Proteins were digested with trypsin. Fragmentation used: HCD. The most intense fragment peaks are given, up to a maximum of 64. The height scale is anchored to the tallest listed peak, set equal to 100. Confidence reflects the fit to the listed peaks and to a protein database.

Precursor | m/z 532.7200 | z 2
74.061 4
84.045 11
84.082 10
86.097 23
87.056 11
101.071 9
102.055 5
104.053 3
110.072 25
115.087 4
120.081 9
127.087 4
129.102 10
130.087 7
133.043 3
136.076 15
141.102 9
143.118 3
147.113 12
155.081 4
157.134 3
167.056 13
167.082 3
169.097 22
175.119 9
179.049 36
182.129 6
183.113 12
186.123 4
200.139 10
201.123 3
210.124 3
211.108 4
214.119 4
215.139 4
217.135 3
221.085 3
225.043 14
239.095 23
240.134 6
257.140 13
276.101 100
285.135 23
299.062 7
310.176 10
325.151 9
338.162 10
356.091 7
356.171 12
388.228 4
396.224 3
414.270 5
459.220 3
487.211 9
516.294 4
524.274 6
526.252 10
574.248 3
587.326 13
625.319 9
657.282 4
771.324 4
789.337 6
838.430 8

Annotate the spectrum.
179.049,y1 +C(cam)
276.101,y2 +P
285.135,b2 +HF
356.171,b3 +A
487.211,b4 +M
574.248,b5 +S
789.337,b7 +TN
338.162,b3-H2O
657.282,b6-H2O
771.324,b7-H2O
257.140,a2
459.220,a4
74.061,Imm-T
87.056,Imm-N
104.053,Imm-M
110.072,Imm-H
120.081,Imm-F
133.043,Imm-C(cam)

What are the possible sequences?
HFAMSTNPC(cam) (prob. 99%)